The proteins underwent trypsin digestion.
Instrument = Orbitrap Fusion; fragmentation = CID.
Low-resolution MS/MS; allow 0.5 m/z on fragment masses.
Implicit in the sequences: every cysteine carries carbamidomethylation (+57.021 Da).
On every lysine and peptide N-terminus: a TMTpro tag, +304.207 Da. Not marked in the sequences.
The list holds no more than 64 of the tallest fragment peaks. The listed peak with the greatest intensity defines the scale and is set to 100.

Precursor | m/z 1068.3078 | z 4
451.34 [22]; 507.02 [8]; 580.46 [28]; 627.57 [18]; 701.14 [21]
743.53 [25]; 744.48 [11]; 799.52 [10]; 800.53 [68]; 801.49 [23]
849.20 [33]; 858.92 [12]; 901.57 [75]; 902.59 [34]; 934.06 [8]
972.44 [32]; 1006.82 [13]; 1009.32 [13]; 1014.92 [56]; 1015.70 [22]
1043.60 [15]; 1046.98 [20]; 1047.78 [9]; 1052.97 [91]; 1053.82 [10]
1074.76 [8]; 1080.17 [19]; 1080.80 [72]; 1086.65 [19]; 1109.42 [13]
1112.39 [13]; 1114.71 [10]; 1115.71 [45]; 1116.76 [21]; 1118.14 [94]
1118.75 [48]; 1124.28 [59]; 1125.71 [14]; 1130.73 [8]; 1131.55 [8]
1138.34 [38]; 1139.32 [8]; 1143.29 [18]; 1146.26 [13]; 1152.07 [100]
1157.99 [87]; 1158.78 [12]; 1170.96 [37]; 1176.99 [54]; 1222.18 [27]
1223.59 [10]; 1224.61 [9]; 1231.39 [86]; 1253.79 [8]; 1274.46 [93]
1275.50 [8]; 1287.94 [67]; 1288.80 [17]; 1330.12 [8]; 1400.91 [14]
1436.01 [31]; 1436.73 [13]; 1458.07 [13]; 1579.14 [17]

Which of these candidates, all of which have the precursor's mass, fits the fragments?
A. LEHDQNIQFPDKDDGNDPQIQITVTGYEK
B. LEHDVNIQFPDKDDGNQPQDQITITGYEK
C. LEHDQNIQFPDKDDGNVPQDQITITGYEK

Answer: B
Compare the matched b and y ions: 12 for A, 33 for B and 21 for C.

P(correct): 99%
Peak assignments: 1052.97 -> b22+++ | 1231.39 -> b27+++ | 901.57 -> y5+ | 1080.80 -> b13++ | 800.53 -> y4+ | 1287.94 -> b17++ | 1124.28 -> b24+++ | 1014.92 -> b21+++ | 1176.99 -> b26+++ | 1115.71 -> y7+ | 1138.34 -> b14++ | 902.59 -> y5+ iso1 | 849.20 -> y12++ | 972.44 -> b20+++ | 1436.01 -> y20++ | 580.46 -> y2+ | 743.53 -> y3+ | 801.49 -> y4+ iso1 | 451.34 -> y1+ or y5++ | 701.14 -> b9++ | 1116.76 -> y7+ iso1 | 627.57 -> b8++ | 1125.71 -> b7+ | 1400.91 -> b9+ | 1006.82 -> y21+++ | 1458.07 -> b20++ | 858.92 -> b17+++ | 744.48 -> y3+ iso1 | 1223.59 -> b16++ | 799.52 -> b4+ | 1253.79 -> b8+ | 1330.12 -> y18++ | 507.02 -> b6++ | 934.06 -> b19+++